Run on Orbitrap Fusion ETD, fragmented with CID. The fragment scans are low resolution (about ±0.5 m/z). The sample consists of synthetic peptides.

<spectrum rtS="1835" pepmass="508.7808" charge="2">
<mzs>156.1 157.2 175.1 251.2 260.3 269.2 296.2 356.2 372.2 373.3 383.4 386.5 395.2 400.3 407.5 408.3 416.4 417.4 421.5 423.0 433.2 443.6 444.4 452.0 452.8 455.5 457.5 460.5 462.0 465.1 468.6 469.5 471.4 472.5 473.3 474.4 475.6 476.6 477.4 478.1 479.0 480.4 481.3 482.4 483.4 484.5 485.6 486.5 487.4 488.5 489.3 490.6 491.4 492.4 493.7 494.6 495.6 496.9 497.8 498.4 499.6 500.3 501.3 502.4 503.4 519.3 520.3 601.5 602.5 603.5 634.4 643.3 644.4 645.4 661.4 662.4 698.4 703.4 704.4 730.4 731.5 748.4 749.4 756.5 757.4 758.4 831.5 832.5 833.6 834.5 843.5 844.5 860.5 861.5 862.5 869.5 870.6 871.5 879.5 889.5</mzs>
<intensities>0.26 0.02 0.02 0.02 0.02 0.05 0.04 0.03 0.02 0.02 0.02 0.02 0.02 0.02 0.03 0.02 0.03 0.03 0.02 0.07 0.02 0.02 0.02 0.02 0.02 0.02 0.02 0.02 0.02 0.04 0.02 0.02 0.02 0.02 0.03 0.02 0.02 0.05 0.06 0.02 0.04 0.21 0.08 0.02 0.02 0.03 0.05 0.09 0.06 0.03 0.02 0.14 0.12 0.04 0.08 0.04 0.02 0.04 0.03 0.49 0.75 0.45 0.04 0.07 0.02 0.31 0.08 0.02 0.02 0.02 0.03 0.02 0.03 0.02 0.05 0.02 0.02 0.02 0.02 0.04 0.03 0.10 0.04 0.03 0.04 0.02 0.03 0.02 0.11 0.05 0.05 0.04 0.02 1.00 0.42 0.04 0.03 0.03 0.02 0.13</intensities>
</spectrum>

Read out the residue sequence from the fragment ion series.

The 2+ precursor at m/z 508.7808 corresponds to a neutral mass of 1015.547 Da.

Starting from water plus a proton (19.018), the y series reads from the C-terminus:
y1 156.1: +137.1 = H
y2 269.2: +113.1 = L/I
y3 356.2: +87.0 = S
y4 519.3: +163.1 = Y
Between the last y ion and the whole peptide (MH+): 497.3 = an open gap

b ions in order from the N-terminus, measured from a proton (1.007):
b(n) 383.4: +382.4 = an open gap
b(n) 498.4: +115.0 = D
b(n) 661.4: +163.0 = Y
b(n) 748.4: +87.0 = S
b(n) 861.5: +113.1 = L/I
How far from the last b ion to MH+ minus water? 137.0 = H

So far the sequence reads {382.4}DYSLH, with masses in place of the unread parts. Any L could be I.

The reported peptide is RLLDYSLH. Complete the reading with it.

382.4 = RLL (calculated 382.269)
The peptide's calculated mass is 1015.545 Da.

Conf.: secure
Matched peaks:
- y1, 156.1
- y2, 269.2
- y3, 356.2
- b3, 383.4
- b4-H2O, 480.4
- b4, 498.4
- precursor-H2O++, 499.6
- y4, 519.3
- y4 13C, 520.3
- b5-NH3, 644.4
- b5, 661.4
- b5 13C, 662.4
- b6-H2O, 730.4
- b6, 748.4
- b6 13C, 749.4
- a7, 833.6
- b7-H2O, 843.5
- b7, 861.5
- b7 13C, 862.5